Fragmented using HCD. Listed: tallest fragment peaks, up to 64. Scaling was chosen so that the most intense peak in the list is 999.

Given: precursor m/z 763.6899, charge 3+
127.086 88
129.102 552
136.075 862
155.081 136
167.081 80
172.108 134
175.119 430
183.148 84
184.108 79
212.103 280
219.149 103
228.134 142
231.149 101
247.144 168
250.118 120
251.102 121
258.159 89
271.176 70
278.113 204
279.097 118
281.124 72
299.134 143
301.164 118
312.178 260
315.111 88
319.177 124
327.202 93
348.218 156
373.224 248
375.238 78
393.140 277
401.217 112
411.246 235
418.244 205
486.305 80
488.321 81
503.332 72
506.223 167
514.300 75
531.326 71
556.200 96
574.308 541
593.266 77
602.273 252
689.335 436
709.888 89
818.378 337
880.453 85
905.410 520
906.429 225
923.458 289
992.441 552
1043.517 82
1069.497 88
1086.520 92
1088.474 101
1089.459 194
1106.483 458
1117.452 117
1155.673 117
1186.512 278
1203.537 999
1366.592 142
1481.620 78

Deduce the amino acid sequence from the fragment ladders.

The precursor is at m/z 763.6899, its charge is 3+, and its neutral mass is 2288.048 Da.

y ions in order from the C-terminus, measured from water plus a proton (19.018):
y1 175.119: +156.101 = R
y2 312.178: +137.059 = H
y3 411.246: +99.068 = V
y4 574.308: +163.062 = Y
y5 689.335: +115.027 = D
y6 818.378: +129.043 = E
y7 905.410: +87.032 = S
y8 992.441: +87.031 = S
y9 1106.483: +114.042 = N
y10 1203.537: +97.054 = P
y11 1366.592: +163.055 = Y
y12 1481.620: +115.028 = D
Last y ion to whole peptide (MH+): 807.44 = residues not identified by this step

b series read N-terminus first; origin at a proton (1.007):
b1 172.108: +171.101 = K with the terminal +43.01
b2 319.177: +147.069 = F
b3 418.244: +99.067 = V
b4 531.326: +113.082 = L/I
b ion 923.458: +392.132 = residues not identified by this step
b ion 1086.520: +163.062 = Y

From b 531.326, y 1481.620 and the neutral mass: 277.12 = a gap that could be N + Y

Partial sequence: [Carbamyl]-KFVL[277.12 Da]DYPNSSEDYVHR. L stands for leucine or isoleucine, which have the same mass.

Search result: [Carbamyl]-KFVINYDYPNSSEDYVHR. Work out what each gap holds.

277.12: NY, 277.106 by calculation
Total: 2288.050 Da calculated, 2288.048 Da from the precursor.

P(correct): 0.99
Labelled peaks:
136.075 Y immonium
172.108 b1
175.119 y1
184.108 internal PN-CO
212.103 internal PN
219.149 internal FV-CO
228.134 internal IN
247.144 internal FV
250.118 internal NY-CO
251.102 internal YD-CO
278.113 internal NY
279.097 internal YD
281.124 internal PNS-H2O
299.134 internal PNS
301.164 b2-H2O
312.178 y2
319.177 b2
327.202 internal VIN
393.140 internal NYD
401.217 b3-NH3
411.246 y3
418.244 b3
503.332 a4
506.223 internal INYD
514.300 b4-NH3
531.326 b4
556.200 internal NYDY
574.308 y4
593.266 y10-H2O++
602.273 y10++
689.335 y5
818.378 y6
905.410 y7
906.429 b7-NH3
923.458 b7
992.441 y8
1069.497 b8-NH3
1086.520 b8
1088.474 y9-H2O
1089.459 y9-NH3
1106.483 y9
1186.512 y10-NH3
1203.537 y10
1366.592 y11
1481.620 y12